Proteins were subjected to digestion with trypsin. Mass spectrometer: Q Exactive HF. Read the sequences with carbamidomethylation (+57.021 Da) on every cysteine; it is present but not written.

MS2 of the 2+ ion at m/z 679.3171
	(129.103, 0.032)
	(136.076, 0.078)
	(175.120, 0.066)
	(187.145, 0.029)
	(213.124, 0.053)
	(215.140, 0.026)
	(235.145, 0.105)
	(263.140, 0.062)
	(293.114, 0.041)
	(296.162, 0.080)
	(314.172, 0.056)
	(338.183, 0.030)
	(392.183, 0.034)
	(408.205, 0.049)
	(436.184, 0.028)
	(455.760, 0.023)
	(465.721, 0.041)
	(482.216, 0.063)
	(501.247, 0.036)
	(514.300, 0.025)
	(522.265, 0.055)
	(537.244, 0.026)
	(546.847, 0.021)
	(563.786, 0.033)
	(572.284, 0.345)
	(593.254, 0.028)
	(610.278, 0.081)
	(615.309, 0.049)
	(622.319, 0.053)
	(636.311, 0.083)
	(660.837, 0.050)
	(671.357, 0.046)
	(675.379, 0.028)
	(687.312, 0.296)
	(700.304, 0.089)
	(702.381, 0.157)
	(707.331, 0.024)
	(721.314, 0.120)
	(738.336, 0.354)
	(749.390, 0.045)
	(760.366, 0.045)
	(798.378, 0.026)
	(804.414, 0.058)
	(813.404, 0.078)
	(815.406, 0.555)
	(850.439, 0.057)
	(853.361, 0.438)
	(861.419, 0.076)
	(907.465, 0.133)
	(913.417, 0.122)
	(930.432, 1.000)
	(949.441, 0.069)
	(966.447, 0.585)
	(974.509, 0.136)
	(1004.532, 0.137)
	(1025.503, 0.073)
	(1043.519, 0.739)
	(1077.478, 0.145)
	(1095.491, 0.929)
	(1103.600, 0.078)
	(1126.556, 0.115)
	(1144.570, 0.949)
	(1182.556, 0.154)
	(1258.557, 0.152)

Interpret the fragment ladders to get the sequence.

The neutral mass of the precursor (m/z 679.3171, 2+) is 1356.620 Da.

Reading the y ions from the C-terminus, with water plus a proton (19.018) as the start:
y1 175.120: +156.102 = R
y3 482.216: +307.096 = maybe C(+57.02) + F; order not shown
y4 610.278: +128.062 = Q
y5 738.336: +128.058 = Q
y6 853.361: +115.025 = D
y7 966.447: +113.086 = L/I
y8 1095.491: +129.044 = E
y9 1258.557: +163.066 = Y
Whole peptide (MH+) minus the last y ion: 99.07 = V

b ions: N-terminus first, starting mass one proton (1.007):
b2 263.140: +262.133 = maybe V + Y; order not shown
b3 392.183: +129.043 = E

Together the steps give VYELDQQ{307.096}R, with each open stretch written as its mass. Mass does not tell L from I, so L stands for either.

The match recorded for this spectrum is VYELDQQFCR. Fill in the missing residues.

307.096 Da is FC[Carbamidomethyl], whose residues add up to 307.099.
Peptide mass: 1356.613 Da (calculated).

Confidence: 99%
Annotation: 175.120 is y1, 482.216 is y3, 610.278 is y4, 738.336 is y5, 853.361 is y6, 966.447 is y7, 1095.491 is y8, 1258.557 is y9, 263.140 is b2, 392.183 is b3, 593.254 is y4-NH3, 721.314 is y5-NH3, 1077.478 is y8-H2O, 235.145 is a2, 136.076 is Imm-Y